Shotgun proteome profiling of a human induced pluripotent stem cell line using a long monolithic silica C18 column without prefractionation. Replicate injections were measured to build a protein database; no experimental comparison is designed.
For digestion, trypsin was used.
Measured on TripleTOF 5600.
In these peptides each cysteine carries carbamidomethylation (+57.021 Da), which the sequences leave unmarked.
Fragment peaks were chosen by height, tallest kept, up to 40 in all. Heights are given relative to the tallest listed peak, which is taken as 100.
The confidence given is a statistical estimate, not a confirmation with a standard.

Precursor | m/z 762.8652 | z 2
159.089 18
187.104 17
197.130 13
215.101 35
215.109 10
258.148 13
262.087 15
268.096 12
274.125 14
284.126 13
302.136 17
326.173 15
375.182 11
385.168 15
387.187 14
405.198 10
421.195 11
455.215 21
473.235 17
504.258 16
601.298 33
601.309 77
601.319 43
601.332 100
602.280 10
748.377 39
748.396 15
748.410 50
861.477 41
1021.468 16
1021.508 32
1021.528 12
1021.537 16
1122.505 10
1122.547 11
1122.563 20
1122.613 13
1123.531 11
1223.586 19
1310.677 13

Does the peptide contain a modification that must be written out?
No, none to report.

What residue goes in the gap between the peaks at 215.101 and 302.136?
The separation is 87.035, consistent with serine (S) at residue mass 87.032.

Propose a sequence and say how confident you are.
VDSTTCLFPVEEK (99%)

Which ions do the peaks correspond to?
405.198 -> y3+; 504.258 -> y4+; 601.319 -> y5+; 748.396 -> y6+; 861.477 -> y7+; 1021.508 -> y8+; 1122.547 -> y9+; 1223.586 -> y10+; 215.101 -> b2+; 302.136 -> b3+; 1021.468 -> b9+; 258.148 -> y2-H2O+; 387.187 -> y3-H2O+; 284.126 -> b3-H2O+; 385.168 -> b4-H2O+; 187.104 -> a2+; 326.173 -> int(PVE); 455.215 -> int(PVEE)

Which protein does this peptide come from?
Glutamine--fructose-6-phosphate aminotransferase [isomerizing] 1 (GFPT1, Q06210), residues 259 to 271.

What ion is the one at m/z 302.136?
m/z: 302.136 | Ion: b3+ | Description: the first 3 residues (VDS), charge 1+